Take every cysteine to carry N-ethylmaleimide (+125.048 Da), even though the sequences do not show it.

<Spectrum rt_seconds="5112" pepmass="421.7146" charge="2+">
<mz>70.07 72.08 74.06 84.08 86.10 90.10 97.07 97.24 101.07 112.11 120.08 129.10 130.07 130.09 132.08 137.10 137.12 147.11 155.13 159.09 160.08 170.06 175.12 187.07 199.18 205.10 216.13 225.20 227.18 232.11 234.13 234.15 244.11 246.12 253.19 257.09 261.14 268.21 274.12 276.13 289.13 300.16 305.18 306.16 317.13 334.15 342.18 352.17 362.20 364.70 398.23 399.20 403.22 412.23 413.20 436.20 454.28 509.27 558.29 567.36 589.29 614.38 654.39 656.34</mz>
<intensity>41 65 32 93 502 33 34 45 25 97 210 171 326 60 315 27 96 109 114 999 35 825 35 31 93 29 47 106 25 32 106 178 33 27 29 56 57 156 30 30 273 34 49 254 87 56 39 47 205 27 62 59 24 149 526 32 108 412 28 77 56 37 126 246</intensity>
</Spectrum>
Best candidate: WFFGASK (99%)
PTMs: none; Elemental formula: C43H55N9O9; Share of listed intensity explained: 44%; Protein match: LD05247p (Dmel\CG8839, Q7K2E1); Residues whose order the peaks leave open: none
Fragment assignments:
147.11	y1+
234.15	y2+
305.18	y3+
362.20	y4+
509.27	y5+
656.34	y6+
334.15	b2+
129.10	y1-H2O+
130.09	y1-NH3+
216.13	y2-H2O+
306.16	a2+
413.20	prec-NH3++
205.10	int(FG)
276.13	int(FGA)
352.17	int(FFG)
84.08	imm. K-NH3
120.08	imm. F
159.09	imm. W

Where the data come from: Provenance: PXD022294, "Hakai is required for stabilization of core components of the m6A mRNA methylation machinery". This sample is of Drosophila melanogaster origin. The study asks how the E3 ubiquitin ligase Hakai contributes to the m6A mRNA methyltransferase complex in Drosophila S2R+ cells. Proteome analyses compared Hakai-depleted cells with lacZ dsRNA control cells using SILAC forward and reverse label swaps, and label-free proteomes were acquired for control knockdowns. The sample: strain: S2R+; material: cells; silac mix: Hakai knockdown (heavy) vs lacZ control knockdown (light), forward. Digest: trypsin. For these measurements the instrument was Q Exactive Plus and fragmentation was done by HCD.